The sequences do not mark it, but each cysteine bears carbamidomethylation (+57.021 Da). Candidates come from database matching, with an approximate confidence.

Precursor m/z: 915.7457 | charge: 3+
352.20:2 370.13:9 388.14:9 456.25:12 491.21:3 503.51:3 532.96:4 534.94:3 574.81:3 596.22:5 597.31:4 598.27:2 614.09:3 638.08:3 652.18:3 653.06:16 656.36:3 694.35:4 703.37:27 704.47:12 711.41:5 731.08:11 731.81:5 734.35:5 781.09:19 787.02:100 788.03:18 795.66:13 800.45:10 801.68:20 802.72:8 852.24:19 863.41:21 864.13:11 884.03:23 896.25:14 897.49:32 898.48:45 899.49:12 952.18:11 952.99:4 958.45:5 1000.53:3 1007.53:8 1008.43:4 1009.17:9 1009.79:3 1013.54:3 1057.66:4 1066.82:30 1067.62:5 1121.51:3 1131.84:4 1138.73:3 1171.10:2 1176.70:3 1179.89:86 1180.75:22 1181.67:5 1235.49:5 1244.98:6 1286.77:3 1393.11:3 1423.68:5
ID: EEEPEN(+0.98)NTVIEGVKEESQPDENTK
Probability correct: 60%
Not ruled out: EEEPENN(+0.98)TVIEGVKEESQPDENTK - 20%
Neutral mass: 2744.215 Da
Marked peaks (first sequence):
y4 491.21
y6 703.37
y6++ 352.20
y10 1176.70
y11++ 653.06
y13++ 731.08
y14++ 795.66
y15++ 852.24
y17++ 952.18
y18++ 1009.17
y19++ 1066.82
y21++ 1179.89
y21+++ 787.02
b3 388.14
b5 614.09
b3-H2O 370.13
b5-H2O 596.22
b13-H2O 1423.68
y6 isotope 704.47

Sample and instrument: Taxonomy: Saccharomyces cerevisiae. Conditions of this sample: material: Snf2-GFP affinity purification; extract: GFP nanobody pull-down, in-gel trypsin digest. The protein sample was treated with trypsin for digestion. The instrument in this experiment was Orbitrap Fusion. Fragment tolerance: 0.5 m/z.